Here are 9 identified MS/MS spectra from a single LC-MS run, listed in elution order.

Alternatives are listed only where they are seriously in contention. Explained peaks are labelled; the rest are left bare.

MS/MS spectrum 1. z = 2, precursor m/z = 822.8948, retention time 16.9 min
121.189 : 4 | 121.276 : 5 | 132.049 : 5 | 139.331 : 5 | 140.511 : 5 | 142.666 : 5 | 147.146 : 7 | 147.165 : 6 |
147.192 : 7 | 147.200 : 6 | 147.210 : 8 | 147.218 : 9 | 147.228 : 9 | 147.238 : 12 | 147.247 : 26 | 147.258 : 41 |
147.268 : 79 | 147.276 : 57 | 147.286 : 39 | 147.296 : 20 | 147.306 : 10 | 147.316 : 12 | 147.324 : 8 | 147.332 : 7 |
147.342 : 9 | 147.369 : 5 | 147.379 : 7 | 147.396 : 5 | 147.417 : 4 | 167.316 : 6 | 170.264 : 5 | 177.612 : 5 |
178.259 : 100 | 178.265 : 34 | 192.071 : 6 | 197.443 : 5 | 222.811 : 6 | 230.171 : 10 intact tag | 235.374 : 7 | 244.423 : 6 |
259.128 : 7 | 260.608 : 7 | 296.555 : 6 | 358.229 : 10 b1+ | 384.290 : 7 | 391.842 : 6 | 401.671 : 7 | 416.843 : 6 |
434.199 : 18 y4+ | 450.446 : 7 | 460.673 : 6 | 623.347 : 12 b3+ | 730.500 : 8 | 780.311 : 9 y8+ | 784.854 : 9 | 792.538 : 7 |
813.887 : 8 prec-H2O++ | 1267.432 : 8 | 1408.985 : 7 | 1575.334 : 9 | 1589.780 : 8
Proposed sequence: [TMT6plex]-QHQLESGSDGSDR - 90%
Calculated mass: 1643.7702 Da; Error: +2.9 ppm; Explained intensity: 9%; Order not shown by the fragments: H2-Q3, L4-E5, S6-D9, G10-R13

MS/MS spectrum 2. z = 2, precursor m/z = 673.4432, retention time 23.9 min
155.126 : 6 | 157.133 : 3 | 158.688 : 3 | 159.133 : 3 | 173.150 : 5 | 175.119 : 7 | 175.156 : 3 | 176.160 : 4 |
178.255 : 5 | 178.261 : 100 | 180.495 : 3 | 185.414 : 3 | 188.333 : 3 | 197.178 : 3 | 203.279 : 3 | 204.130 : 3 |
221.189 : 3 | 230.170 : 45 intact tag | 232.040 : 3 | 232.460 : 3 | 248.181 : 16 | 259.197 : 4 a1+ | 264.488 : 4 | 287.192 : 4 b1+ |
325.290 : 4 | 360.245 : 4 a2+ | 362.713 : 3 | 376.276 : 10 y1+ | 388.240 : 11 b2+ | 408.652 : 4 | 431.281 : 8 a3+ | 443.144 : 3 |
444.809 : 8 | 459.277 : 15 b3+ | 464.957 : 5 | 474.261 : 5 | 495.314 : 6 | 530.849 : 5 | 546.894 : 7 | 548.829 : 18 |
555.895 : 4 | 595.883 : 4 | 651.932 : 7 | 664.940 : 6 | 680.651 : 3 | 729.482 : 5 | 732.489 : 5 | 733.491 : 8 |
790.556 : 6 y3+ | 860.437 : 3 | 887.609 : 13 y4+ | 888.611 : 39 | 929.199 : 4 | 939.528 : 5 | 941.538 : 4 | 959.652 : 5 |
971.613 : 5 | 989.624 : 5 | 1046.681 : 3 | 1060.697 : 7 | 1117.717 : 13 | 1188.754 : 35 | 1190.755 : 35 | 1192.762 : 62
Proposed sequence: [TMT6plex]-GTAPGK[TMT6plex]K[TMT6plex] - 90%
Calculated mass: 1344.8698 Da; Error: +1.5 ppm; Explained intensity: 19%; Order not shown by the fragments: G5-K6

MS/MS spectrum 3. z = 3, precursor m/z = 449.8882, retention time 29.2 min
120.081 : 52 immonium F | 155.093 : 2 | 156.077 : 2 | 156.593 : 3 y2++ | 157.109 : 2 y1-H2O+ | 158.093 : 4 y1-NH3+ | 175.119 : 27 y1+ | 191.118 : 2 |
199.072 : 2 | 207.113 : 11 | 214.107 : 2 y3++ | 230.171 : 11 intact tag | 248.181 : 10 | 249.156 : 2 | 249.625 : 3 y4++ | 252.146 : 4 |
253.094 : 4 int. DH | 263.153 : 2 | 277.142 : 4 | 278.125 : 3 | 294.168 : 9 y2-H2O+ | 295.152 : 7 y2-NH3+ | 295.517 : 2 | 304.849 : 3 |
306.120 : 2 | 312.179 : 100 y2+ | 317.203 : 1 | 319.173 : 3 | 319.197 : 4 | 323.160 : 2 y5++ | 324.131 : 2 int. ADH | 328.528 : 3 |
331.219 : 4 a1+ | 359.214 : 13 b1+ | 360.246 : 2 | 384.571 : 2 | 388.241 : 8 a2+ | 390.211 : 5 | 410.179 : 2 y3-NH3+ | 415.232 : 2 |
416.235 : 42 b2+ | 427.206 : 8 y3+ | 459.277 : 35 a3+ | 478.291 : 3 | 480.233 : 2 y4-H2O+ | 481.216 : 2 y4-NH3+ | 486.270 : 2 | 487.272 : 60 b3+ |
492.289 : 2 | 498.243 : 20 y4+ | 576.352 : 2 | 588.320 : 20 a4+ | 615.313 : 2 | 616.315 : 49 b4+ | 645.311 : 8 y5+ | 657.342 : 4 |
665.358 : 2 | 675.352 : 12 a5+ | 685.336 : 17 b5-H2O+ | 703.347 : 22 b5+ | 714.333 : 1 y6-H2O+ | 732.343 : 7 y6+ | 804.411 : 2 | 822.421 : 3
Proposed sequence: [TMT6plex]-EGAESFADHR - 99%
Calculated mass: 1346.6418 Da; Error: +0.7 ppm; Explained intensity: 86%; Order not shown by the fragments: none

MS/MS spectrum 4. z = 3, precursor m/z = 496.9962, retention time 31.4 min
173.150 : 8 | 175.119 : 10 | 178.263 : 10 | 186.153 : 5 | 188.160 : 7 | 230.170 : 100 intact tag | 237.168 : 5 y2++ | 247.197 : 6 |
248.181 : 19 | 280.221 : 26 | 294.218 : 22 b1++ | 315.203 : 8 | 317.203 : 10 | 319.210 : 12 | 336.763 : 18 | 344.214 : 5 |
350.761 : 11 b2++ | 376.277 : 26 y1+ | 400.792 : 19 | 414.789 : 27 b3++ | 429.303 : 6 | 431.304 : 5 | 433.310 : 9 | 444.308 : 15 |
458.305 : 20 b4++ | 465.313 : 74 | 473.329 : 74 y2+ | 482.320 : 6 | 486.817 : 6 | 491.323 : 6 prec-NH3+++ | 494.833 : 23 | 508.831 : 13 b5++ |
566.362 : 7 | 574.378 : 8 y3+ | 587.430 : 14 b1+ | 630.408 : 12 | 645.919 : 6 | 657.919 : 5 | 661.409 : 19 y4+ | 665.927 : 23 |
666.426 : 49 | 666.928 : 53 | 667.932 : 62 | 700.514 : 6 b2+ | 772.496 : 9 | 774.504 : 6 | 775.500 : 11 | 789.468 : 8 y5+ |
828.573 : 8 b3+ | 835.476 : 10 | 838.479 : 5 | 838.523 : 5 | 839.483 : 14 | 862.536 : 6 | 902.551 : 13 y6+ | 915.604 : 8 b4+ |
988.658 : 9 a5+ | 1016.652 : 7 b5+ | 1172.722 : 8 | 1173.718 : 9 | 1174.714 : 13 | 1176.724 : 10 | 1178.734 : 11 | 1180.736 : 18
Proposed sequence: [TMT6plex]-K[TMT6plex]LQSTPK[TMT6plex] - 99%
Calculated mass: 1487.9644 Da; Error: +1.6 ppm; Explained intensity: 38%; Order not shown by the fragments: none

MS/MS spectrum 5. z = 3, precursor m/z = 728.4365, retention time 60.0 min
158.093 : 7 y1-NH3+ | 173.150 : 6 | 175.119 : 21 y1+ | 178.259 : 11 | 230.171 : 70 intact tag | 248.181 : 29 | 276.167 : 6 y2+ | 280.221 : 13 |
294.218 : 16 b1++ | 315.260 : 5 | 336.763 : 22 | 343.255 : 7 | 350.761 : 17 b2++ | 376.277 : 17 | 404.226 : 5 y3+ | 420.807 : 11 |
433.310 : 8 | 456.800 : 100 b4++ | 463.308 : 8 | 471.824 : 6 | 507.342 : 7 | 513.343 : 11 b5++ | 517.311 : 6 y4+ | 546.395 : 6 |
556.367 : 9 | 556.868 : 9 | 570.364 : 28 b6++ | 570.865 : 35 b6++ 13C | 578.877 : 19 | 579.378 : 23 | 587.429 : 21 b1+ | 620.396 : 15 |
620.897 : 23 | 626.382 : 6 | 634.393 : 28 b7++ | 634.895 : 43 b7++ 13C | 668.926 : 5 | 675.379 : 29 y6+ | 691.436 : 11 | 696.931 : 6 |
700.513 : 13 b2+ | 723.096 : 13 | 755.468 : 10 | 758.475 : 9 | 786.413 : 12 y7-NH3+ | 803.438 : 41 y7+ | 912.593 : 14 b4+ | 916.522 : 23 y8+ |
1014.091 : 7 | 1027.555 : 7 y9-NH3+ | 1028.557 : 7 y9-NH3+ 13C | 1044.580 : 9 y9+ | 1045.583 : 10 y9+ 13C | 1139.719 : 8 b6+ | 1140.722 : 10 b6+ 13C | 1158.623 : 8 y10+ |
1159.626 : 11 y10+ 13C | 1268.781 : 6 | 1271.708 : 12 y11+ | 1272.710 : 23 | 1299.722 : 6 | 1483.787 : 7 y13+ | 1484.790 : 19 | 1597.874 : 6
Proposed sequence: [TMT6plex]-K[TMT6plex]LPDLNQIQGTLQTR - 99%
Calculated mass: 2182.2839 Da; Error: +1.7 ppm; Explained intensity: 63%; Order not shown by the fragments: P3-D4, G10-T11

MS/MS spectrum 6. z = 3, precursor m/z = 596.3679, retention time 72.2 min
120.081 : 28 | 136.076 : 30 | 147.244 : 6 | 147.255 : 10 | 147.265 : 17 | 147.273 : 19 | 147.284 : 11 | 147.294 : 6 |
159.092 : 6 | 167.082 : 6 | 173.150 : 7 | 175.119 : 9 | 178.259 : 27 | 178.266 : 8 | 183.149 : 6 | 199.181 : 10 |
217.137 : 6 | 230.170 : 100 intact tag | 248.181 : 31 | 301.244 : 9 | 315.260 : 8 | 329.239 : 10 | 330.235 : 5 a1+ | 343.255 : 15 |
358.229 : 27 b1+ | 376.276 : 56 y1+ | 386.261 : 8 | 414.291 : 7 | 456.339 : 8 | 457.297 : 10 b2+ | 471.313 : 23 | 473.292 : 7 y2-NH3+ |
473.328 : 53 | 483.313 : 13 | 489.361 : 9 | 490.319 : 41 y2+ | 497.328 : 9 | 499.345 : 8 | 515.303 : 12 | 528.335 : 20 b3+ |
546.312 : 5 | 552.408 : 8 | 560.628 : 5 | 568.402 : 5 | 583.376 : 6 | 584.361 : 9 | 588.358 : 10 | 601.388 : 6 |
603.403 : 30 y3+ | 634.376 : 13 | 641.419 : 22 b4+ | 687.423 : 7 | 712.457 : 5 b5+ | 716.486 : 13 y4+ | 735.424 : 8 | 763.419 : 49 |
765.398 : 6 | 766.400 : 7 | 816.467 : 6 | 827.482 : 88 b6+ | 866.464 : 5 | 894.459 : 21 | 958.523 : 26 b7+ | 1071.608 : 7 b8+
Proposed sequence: [TMT6plex]-QVALADMILINK[TMT6plex] - 99%
Calculated mass: 1786.0792 Da; Error: +1.5 ppm; Explained intensity: 43%; Order not shown by the fragments: none

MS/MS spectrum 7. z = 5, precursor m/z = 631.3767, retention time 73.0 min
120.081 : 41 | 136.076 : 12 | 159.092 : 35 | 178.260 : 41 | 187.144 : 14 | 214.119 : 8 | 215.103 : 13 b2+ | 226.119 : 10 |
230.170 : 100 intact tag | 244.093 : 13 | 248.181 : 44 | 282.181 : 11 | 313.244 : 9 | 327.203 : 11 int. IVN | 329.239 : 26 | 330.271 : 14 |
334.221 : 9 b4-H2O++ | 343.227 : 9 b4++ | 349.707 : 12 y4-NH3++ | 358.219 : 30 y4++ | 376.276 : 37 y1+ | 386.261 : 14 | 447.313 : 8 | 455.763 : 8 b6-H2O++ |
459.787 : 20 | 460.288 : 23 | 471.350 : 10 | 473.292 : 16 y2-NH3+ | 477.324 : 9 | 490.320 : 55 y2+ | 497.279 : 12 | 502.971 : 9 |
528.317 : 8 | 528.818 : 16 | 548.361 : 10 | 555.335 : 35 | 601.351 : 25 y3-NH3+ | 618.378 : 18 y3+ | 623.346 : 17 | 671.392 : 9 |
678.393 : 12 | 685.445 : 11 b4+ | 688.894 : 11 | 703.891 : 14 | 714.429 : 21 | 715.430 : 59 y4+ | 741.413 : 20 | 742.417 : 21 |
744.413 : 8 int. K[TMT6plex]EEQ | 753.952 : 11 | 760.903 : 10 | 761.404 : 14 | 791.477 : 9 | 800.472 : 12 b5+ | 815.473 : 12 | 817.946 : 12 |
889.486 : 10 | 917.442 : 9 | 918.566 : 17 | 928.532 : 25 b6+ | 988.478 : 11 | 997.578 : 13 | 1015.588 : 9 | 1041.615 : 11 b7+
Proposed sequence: [Acetyl]-ATLK[TMT6plex]DQLIVNLLK[TMT6plex]EEQTPQNK[TMT6plex] - 90%
Calculated mass: 3151.8425 Da; Error: +1.5 ppm; Explained intensity: 40%; Order not shown by the fragments: A1-T2, L3-K4, I8-T17

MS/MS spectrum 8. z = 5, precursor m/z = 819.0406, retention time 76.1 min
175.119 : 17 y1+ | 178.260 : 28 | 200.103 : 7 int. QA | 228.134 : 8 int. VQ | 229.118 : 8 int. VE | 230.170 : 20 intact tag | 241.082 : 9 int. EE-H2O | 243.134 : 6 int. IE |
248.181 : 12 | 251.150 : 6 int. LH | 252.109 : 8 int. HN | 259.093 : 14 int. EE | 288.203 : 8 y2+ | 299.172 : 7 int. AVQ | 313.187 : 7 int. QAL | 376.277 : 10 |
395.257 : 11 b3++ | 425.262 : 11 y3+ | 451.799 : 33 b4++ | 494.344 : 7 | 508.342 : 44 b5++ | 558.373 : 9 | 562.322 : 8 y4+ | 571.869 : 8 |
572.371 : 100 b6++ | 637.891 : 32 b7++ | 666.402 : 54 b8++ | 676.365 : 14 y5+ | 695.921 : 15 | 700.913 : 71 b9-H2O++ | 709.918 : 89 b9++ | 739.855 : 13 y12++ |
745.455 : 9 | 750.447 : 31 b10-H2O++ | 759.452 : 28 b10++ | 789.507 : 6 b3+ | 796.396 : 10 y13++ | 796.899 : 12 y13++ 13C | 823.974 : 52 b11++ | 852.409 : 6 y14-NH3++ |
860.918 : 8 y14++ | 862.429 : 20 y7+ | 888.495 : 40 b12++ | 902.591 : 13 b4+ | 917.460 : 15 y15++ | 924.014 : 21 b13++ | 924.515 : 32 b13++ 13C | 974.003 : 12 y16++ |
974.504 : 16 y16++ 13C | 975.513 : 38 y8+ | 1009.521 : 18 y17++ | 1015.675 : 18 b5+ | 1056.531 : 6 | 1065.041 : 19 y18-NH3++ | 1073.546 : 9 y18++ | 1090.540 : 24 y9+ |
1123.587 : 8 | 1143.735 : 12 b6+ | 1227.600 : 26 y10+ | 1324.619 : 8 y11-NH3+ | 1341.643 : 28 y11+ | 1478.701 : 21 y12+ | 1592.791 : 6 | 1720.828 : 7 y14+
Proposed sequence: [TMT6plex]-K[TMT6plex]MALIQMGSVEEAVQALIELHNHDLGENHHLR - 99%
Calculated mass: 4090.1610 Da; Error: +1.4 ppm; Explained intensity: 91%; Order not shown by the fragments: K1-A3, G26-E27

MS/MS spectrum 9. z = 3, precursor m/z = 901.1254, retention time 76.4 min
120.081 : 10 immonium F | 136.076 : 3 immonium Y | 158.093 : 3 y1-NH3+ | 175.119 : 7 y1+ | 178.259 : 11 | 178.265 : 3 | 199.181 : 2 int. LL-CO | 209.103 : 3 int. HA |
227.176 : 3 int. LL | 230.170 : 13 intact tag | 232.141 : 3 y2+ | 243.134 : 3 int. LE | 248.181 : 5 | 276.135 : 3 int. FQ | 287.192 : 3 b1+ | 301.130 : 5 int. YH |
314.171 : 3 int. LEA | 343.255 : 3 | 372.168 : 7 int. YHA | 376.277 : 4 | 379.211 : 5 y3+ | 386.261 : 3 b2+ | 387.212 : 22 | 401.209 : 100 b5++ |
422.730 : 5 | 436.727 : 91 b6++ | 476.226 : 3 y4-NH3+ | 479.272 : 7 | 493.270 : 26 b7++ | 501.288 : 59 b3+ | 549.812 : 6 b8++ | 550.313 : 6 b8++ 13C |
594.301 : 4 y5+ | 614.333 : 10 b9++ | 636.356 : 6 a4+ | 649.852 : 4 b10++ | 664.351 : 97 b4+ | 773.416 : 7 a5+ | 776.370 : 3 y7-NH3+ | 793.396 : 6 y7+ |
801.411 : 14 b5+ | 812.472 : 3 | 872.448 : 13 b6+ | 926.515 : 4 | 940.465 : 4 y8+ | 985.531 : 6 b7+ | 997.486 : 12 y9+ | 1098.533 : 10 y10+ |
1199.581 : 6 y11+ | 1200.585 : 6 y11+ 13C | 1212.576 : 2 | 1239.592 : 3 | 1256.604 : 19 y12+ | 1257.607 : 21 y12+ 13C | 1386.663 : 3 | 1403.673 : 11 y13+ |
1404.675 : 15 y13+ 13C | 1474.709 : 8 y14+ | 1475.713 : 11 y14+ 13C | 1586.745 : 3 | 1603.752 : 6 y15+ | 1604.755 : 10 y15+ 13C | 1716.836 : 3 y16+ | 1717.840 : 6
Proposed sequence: [TMT6plex]-GVDYHALLEAFGTTGFQATNFGR - 99%
Calculated mass: 2700.3499 Da; Error: +1.7 ppm; Explained intensity: 89%; Order not shown by the fragments: Q17-A18, T19-N20

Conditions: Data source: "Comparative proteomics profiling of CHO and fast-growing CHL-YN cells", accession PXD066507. Organism of origin: Cricetulus griseus. Recorded for this sample: tmt channels: CHO-K1-IgG cells, CHL-YN-IgG cells, lung tissue (triplicates); fraction: 24. enzyme=trypsin. Setup: Orbitrap Fusion Lumos, HCD.